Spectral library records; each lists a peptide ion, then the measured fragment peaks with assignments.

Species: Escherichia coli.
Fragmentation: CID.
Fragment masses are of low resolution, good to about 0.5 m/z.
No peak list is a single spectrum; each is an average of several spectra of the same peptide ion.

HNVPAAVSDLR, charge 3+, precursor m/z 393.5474
171.00: 2
175.10: 4 [y1]
185.10: 6
213.10: 14
223.20: 2
224.80: 4
226.20: 2
227.20: 2
246.00: 9
247.30: 2
252.10: 2
260.40: 2
285.40: 5
286.30: 2
288.20: 13 [y2]
295.50: 38 [y5(2+) or b6(2+)]
296.30: 5
303.00: 3
305.30: 4
319.30: 3
321.90: 6
322.80: 2
330.90: 12 [y6(2+)]
331.80: 2
333.90: 8
335.10: 2
342.40: 3
345.10: 49 [b7(2+)]
347.00: 3
348.50: 2
350.50: 5
351.30: 5
353.90: 3
355.20: 2
359.40: 4
362.60: 1
365.40: 2
366.80: 3
370.00: 2
403.30: 9 [y3]
404.50: 2
420.30: 2
424.70: 3
437.30: 2
458.20: 3
459.20: 3
464.40: 2
466.30: 2
467.50: 4
468.70: 3
470.40: 5
474.20: 14
475.40: 6
476.30: 3
477.30: 6
478.30: 7
481.10: 3
482.10: 3
485.20: 2
488.20: 4
490.20: 100 [y4]
491.30: 16 [y4 13C]
492.20: 4
493.20: 2
497.20: 4
500.20: 5
501.20: 4
502.20: 2
502.90: 2
503.90: 1
511.30: 1
514.80: 6
519.20: 22 [b5]
520.30: 7 [b5 13C]
522.20: 1
523.90: 35
524.80: 10
525.80: 1
539.10: 2
540.30: 3
542.30: 2
569.20: 3
570.40: 2
571.50: 4
574.40: 14
589.20: 15 [y5]
590.10: 62 [b6]
591.20: 15 [b6 13C]
603.30: 8
621.40: 1
631.30: 1
639.20: 1
642.40: 2
660.30: 3 [y6]
689.20: 4
Posterior probability: 99%

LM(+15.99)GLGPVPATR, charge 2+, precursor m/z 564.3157
180.20: 9
197.10: 2
243.20: 2
254.20: 4
260.40: 2
261.00: 6 [b2]
262.50: 1
276.30: 4
318.30: 13
346.00: 5
347.20: 2
349.20: 3 [y7(2+)]
375.00: 1
386.40: 2
389.10: 5
390.00: 2
396.80: 3
403.20: 20 [a4]
404.10: 6
412.80: 2
413.80: 2
424.40: 10
426.30: 2
430.60: 7
431.20: 25 [b4]
432.00: 2
442.00: 1
444.20: 87 [y4]
445.20: 12 [y4 13C]
460.30: 7
488.30: 16 [b5]
489.10: 2 [b5 13C]
490.10: 3
507.90: 6 [y10(2+)]
515.20: 4
523.70: 3
529.60: 3
532.60: 17
543.30: 2 [y5]
547.40: 11
553.30: 6
555.50: 28 [prec-18(2+)]
585.40: 2
586.10: 3
603.30: 3
620.30: 10
621.20: 2
640.30: 63 [y6]
641.20: 14 [y6 13C]
641.70: 3
656.30: 3 [a7]
657.40: 3
665.90: 9
667.20: 11
684.30: 28 [b7]
685.20: 7 [b7 13C]
696.70: 6
697.30: 100 [y7]
698.40: 27 [y7 13C]
810.40: 8 [y8]
849.10: 4
852.50: 4 [b9]
867.40: 65 [y9]
868.20: 12
868.60: 29
954.10: 3
Posterior probability: 99%

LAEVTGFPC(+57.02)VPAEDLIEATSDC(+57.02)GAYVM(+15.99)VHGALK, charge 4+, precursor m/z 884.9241
537.90: 3
571.40: 4 [b6]
640.60: 7
661.30: 8
690.10: 4
700.30: 14 [b7-18]
701.30: 4 [b7-18 13C]
718.40: 54 [b7]
719.40: 36
720.30: 7
724.30: 5
725.30: 3
762.40: 39 [y14(2+)]
763.90: 7
768.30: 3
769.20: 5
782.10: 3
795.70: 3
800.40: 12 [b15(2+)]
801.20: 4
812.70: 28
813.50: 27
815.80: 6
817.10: 5
822.00: 32 [y23(3+)]
822.50: 30
829.50: 4
838.20: 3
838.90: 6
839.80: 4
843.90: 5
848.50: 35 [y16(2+)]
849.50: 32
850.10: 56
851.30: 7
854.60: 3
856.70: 13
858.30: 6
864.90: 5
867.40: 6
869.50: 5
873.30: 3
904.10: 8
904.90: 5
913.10: 27 [y17(2+)]
913.90: 13
915.00: 4
919.00: 12
921.50: 4
928.90: 4
934.80: 39
940.50: 85 [y26(3+)]
941.20: 100
942.50: 6
953.20: 4
956.70: 11
957.40: 9 [b9-18 or b18(2+)]
957.90: 4
960.30: 4
961.20: 3
969.60: 22 [y18(2+)]
970.10: 17
971.10: 10
972.10: 3
976.20: 4
984.10: 8
984.60: 3
989.70: 7
993.60: 3
995.20: 4
998.40: 3
1002.70: 8
1006.90: 11
1007.30: 15 [b19(2+)]
1008.80: 9 [y28(3+)]
1025.10: 7
1027.00: 4
1033.30: 3
1035.80: 9
1036.80: 5
1042.10: 23
1043.00: 12
1058.50: 4
1070.80: 7
1071.50: 10
1074.30: 15
1075.30: 10
1076.30: 5
1083.40: 5
1083.80: 4
1124.30: 8
1125.20: 5
1195.40: 4
1201.30: 5
1202.50: 4
1204.60: 3
1223.40: 5
1232.30: 28 [y23(2+)]
1233.00: 12
1600.50: 3
Posterior probability: 99%

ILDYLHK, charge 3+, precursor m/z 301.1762
142.60: 1
147.10: 2 [y1]
199.20: 9 [a2 or y3(2+)]
200.00: 1
227.20: 4 [b2]
229.20: 3
251.20: 4
266.30: 3
272.00: 2
280.90: 16 [y4(2+)]
284.30: 1
285.20: 2
329.60: 4
330.40: 2
338.20: 52 [y5(2+)]
339.30: 5
342.00: 2
380.30: 1
385.80: 3 [y6-18(2+)]
386.70: 1
387.30: 2
394.90: 100 [y6(2+)]
395.80: 6
397.40: 4 [y3]
560.30: 4 [y4]
561.30: 2 [y4 13C]
675.40: 2 [y5]
Posterior probability: 99%

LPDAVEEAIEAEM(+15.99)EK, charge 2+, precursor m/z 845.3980
397.30: 9 [b4]
423.30: 17 [y3]
468.30: 15 [a5]
496.30: 13 [b5]
542.30: 7
552.30: 14 [y4]
559.20: 11
613.40: 13
623.30: 51 [y5]
624.40: 6 [y5 13C]
625.30: 16 [b6]
645.50: 6
658.50: 5
665.20: 8
670.30: 8
677.60: 8
688.50: 16
689.20: 6
708.40: 9
712.40: 15
716.70: 7
721.60: 15
722.40: 8
726.50: 8
734.30: 12 [y6-18]
736.50: 6 [b7-18]
752.30: 69 [y6]
753.30: 17 [y6 13C]
754.30: 16
755.40: 9
756.80: 18
757.60: 8
760.30: 5
778.70: 11
783.60: 6
785.70: 6
788.80: 21 [y14(2+)]
790.50: 11
794.50: 10
796.30: 6
801.50: 20
802.50: 9
807.40: 16 [b8-18]
808.80: 10
812.60: 10
813.60: 96
814.40: 11
815.10: 8
817.60: 7
865.40: 40 [y7]
867.40: 9
872.50: 26
873.70: 6
918.40: 6 [y8-18]
929.10: 9
936.40: 58 [y8]
937.40: 16 [y8 13C]
938.40: 16
954.40: 11
965.00: 16
972.20: 10
973.50: 7
975.50: 9
1002.40: 7
1014.70: 6
1015.60: 7
1025.60: 13
1026.60: 6
1030.50: 7
1045.80: 22
1047.40: 11 [y9-18]
1065.30: 48 [y9]
1066.40: 17 [y9 13C]
1067.50: 22 [b10]
1068.60: 7 [b10 13C]
1130.40: 25
1137.30: 7
1138.60: 14 [b11]
1139.50: 9 [b11 13C]
1154.50: 8
1176.40: 13 [y10-18]
1194.40: 100 [y10]
1195.40: 37 [y10 13C]
1268.60: 6
1293.40: 27 [y11]
1294.50: 9 [y11 13C]
1364.30: 10
1442.60: 11
1479.50: 19 [y13]
Posterior probability: 99%